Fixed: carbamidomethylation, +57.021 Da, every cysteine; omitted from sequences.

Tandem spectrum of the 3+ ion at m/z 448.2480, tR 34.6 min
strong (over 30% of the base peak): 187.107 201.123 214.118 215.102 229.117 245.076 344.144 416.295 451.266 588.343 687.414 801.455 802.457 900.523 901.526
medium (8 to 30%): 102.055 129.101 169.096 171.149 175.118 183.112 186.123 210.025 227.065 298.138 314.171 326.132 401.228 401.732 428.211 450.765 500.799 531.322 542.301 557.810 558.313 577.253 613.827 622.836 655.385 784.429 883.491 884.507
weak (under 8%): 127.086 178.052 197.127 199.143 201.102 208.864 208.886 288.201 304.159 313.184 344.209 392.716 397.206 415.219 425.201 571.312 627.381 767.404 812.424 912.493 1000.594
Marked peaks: imm E at 102.055; internal VV-CO at 171.149; y1 at 175.118; internal VN-CO at 186.123; internal DV-CO at 187.107; internal VV at 199.143; a2 at 201.123; internal VN at 214.118; internal DV at 215.102; internal ED-H2O at 227.065; b2 at 229.117; internal ED at 245.076; y2 at 288.201; internal VVN at 313.184; internal DVV at 314.171; b3-H2O at 326.132; b3 at 344.144; y6 2+ at 344.209; y7-NH3 2+ at 392.716; y7 2+ at 401.228; y3 at 416.295; b4-H2O at 425.201; internal DVVN at 428.211; y8 2+ at 450.765; y4 at 531.322; y10 2+ at 557.810; y5-NH3 at 571.312; y5 at 588.343; y11-NH3 2+ at 613.827; y6 at 687.414; y7-NH3 at 784.429; y7 at 801.455; y8-NH3 at 883.491; y8 at 900.523
ID: VEDVVNVGDKLR - almost certain, 99%
PTMs: none
Elemental formula: C57H99N17O20
Monoisotopic mass: 1341.7252 Da
Share of listed intensity explained: 70%
Bonds covered: 10 of 11
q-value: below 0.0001
Protein: Polyribonucleotide nucleotidyltransferase (pnp, A0A9R0UBP2)
Position in protein: 699-710
Taxon: Amycolatopsis mediterranei
Measured neutral mass: 1341.722 Da
Order not shown by the fragments: V1-E2

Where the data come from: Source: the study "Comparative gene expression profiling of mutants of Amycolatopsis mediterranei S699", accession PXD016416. Organism of origin: Amycolatopsis mediterranei S699. Digestion was done with trypsin. Mass spectrometer: Q Exactive.